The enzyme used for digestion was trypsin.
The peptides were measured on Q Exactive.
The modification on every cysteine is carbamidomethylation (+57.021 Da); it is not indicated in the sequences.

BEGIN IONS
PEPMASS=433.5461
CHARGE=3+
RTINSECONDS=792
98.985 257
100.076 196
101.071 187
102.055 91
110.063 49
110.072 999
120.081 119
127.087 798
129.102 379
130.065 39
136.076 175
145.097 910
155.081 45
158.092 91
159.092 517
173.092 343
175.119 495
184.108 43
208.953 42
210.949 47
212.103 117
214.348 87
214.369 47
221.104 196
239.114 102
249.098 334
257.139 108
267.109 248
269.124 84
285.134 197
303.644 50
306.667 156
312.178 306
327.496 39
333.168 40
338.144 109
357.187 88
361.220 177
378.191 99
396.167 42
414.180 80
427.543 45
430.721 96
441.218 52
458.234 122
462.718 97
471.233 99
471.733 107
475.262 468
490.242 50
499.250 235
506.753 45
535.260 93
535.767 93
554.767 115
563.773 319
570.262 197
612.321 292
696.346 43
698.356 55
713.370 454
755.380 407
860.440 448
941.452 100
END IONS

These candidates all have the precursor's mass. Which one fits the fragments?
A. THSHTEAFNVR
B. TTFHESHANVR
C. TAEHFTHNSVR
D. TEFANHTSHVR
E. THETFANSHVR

C

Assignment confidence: confident
Annotation: 102.055 -> immonium E; 110.072 -> immonium H; 120.081 -> immonium F; 145.097 -> a2; 155.081 -> b2-H2O; 158.092 -> y1-NH3; 173.092 -> b2; 175.119 -> y1; 221.104 -> int TH-H2O; 239.114 -> int TH; 249.098 -> int EH-H2O; 257.139 -> int HF-CO; 267.109 -> int EH; 285.134 -> int HF; 306.667 -> y5++; 333.168 -> y8+++; 338.144 -> int AEH; 357.187 -> y6++; 361.220 -> y3; 396.167 -> int EHF-H2O; 414.180 -> int EHF; 427.543 -> precursor-H2O+++; 430.721 -> y7++; 458.234 -> y4-NH3; 475.262 -> y4; 490.242 -> y8-H2O++; 499.250 -> y8++; 554.767 -> y9-H2O++; 563.773 -> y9++; 612.321 -> y5; 696.346 -> y6-NH3; 713.370 -> y6; 860.440 -> y7